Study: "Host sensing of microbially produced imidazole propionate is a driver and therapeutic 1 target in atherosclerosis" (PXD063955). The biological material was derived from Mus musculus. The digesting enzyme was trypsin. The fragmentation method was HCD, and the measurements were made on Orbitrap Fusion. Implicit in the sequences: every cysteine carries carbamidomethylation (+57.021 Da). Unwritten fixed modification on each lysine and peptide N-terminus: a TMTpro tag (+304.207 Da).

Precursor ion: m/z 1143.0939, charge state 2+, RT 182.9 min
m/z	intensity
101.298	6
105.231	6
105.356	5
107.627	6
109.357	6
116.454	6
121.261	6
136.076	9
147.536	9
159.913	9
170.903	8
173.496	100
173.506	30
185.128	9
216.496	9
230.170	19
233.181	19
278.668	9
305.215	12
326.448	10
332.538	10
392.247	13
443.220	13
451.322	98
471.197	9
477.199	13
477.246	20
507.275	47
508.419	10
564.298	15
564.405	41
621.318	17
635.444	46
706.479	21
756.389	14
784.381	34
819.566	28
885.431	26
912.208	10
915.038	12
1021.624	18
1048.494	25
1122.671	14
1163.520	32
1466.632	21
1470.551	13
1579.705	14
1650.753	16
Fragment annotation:
mz,ion
451.32,y1+
507.28,b2+
635.44,y3+
564.41,y2+
784.38,b5+
1163.52,b8+
819.57,y5+
885.43,b6+
1048.49,b7+
1466.63,b11+
706.48,y4+
1021.62,y7+
621.32,b4+
1650.75,b13+
564.30,b3+
756.39,a5+
1579.71,b12+
1122.67,y8+
392.25,b1+
305.22,intact tag
185.13,internal LA
136.08,imm. Y
Candidate peptides:
1. SDGGYTYDTSDLAAIK, probability 99%
Mods: only the fixed ones | Theoretical neutral mass: 2284.1720 Da | Explained intensity: 61% | Backbone bonds with an ion: 14 of 15 | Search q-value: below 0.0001 | From protein: Arginine--tRNA ligase, cytoplasmic (Rars1, Q9D0I9) | Position in protein: 378-393 | Taxon: Mus musculus | Order taken from the database: S10-D11